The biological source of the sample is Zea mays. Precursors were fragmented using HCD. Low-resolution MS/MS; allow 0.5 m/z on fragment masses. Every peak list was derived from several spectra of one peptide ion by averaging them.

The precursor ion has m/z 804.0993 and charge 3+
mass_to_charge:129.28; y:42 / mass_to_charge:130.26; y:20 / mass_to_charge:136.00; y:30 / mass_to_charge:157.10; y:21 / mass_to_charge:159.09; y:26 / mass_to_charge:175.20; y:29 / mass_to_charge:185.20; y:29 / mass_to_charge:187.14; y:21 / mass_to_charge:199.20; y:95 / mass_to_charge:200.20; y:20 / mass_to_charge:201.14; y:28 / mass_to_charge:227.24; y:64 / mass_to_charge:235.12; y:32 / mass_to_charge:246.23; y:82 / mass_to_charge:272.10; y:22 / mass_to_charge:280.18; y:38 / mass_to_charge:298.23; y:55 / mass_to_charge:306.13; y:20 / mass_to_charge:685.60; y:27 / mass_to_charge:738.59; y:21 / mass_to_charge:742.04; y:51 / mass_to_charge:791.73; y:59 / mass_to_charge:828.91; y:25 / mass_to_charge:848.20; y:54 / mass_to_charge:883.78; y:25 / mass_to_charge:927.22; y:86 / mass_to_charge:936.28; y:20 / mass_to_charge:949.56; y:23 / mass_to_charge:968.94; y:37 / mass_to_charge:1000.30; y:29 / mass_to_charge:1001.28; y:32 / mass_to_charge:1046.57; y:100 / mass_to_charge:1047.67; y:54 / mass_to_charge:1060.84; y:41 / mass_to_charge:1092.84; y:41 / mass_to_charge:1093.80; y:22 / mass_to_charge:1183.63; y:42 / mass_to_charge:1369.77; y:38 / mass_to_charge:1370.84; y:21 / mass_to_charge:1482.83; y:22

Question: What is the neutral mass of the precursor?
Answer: First m/z − 1.00728, then × 3: 2409.276 Da.

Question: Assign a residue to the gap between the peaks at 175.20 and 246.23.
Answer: Difference 71.03, in line with alanine (A) (residue mass 71.04).

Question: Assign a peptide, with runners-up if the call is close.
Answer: {"LIALM(+15.99)SAIVLGEHPGTMVVTDAR": 0.99}

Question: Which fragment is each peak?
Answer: 157.10 y1-H2O, 175.20 y1, 199.20 a2, 227.24 b2, 246.23 y2, 298.23 b3, 685.60 y13++, 742.04 y14++, 791.73 y15++, 848.20 y16++, 883.78 y17++, 927.22 y18++, 949.56 y9, 1000.30 y19++, 1046.57 y10, 1047.67 y10 M+1, 1092.84 y21++, 1183.63 y11, 1369.77 y13, 1370.84 y13 M+1, 1482.83 y14

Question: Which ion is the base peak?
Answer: What appears at m/z 1046.57 is y10, namely the last 10 residues (PGTMVVTDAR), charge 1+.

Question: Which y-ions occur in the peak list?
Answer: y1, y2, y9, y10, y11, y13, y14, y15, y16, y17, y18, y19 and y21.

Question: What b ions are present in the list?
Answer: b2 and b3.